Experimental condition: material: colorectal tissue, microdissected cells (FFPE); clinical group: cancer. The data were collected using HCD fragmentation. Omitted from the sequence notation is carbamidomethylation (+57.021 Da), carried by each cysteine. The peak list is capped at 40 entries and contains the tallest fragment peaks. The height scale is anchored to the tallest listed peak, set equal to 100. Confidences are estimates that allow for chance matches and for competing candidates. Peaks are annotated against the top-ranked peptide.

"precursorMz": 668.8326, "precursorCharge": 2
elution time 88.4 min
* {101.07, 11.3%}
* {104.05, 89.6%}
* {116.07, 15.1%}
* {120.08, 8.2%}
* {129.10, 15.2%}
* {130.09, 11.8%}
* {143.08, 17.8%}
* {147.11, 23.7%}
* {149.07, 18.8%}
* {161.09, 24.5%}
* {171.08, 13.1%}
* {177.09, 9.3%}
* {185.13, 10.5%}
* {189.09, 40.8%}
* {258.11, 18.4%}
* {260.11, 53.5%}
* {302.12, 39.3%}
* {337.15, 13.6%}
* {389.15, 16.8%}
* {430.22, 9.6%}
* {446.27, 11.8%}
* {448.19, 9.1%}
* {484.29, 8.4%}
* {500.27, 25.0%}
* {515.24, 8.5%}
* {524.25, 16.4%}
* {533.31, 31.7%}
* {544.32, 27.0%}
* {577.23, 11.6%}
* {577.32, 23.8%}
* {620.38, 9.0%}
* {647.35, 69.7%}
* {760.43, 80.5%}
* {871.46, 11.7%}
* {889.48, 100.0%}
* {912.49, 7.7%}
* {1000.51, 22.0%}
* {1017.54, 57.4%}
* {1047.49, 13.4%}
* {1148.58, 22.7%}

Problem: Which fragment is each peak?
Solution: 177.09 = y2 +AS, 446.27 = y4 +RL, 533.31 = y5 +S, 647.35 = y6 +N, 760.43 = y7 +L, 889.48 = y8 +E, 1017.54 = y9 +Q, 1148.58 = y10 +M, 189.09 = b2 +ST, 448.19 = b4 +MQ, 577.23 = b5 +E, 1047.49 = b9, 524.25 = b9^2+, 871.46 = y8-H2O, 1000.51 = y9-NH3, 500.27 = y9-H2O^2+, 171.08 = b2-H2O, 302.12 = b3-H2O, 515.24 = b9-H2O^2+, 161.09 = a2, 185.13 = internal LA, 258.11 = internal QE, 260.11 = internal MQ, 389.15 = internal MQE, 101.07 = immonium Q, 104.05 = immonium M

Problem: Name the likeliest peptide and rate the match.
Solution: STMQELNSRLAS [secure]

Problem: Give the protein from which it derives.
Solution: Keratin, type I cytoskeletal 9 (KRT9, P35527), residues 155 to 166.

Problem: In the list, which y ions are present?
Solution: y2, y4, y5, y6, y7, y8, y9 and y10.

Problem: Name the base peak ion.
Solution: That peak, m/z 889.48, is y8: the last 8 residues (ELNSRLAS), charge 1+.

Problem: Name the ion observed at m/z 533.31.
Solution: The ion at m/z 533.31 is y5, corresponding to the last 5 residues (SRLAS), charge 1+.